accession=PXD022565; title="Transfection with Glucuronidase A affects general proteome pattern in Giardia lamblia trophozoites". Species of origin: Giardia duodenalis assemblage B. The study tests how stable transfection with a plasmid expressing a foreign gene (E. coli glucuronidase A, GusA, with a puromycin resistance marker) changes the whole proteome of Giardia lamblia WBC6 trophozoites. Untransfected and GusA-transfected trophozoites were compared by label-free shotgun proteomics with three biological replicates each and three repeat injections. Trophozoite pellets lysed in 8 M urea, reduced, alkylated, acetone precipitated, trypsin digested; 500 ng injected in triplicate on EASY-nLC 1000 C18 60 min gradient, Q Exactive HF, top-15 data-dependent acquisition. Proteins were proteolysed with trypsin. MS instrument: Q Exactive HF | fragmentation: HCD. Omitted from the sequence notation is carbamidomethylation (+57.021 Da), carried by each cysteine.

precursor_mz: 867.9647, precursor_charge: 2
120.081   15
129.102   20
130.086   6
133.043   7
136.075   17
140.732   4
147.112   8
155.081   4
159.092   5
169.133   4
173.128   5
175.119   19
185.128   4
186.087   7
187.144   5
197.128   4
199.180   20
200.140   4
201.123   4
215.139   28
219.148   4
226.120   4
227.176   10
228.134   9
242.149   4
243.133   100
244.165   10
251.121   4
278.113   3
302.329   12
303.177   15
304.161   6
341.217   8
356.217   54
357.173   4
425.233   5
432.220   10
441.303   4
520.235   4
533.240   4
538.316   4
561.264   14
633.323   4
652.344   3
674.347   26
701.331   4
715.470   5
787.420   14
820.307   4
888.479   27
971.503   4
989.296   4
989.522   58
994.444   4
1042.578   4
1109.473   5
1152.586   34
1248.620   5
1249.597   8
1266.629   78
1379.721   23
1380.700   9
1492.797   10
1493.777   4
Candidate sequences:
  LELINYTTLLEEQR, 99%
Calculated mass: 1733.9200 Da | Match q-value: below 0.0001
Peak assignments: 136.075 (Imm-Y), 175.119 (y1), 199.180 (internal-LI-CO), 200.140 (internal-IN-CO), 215.139 (a2), 227.176 (internal-LI), 228.134 (internal-IN), 243.133 (b2), 278.113 (internal-NY), 303.177 (y2), 341.217 (internal-LIN), 356.217 (b3), 432.220 (y3), 561.264 (y4), 674.347 (y5), 888.479 (y7), 989.522 (y8), 1152.586 (y9), 1248.620 (y10-H2O), 1249.597 (y10-NH3), 1266.629 (y10), 1379.721 (y11), 1492.797 (y12)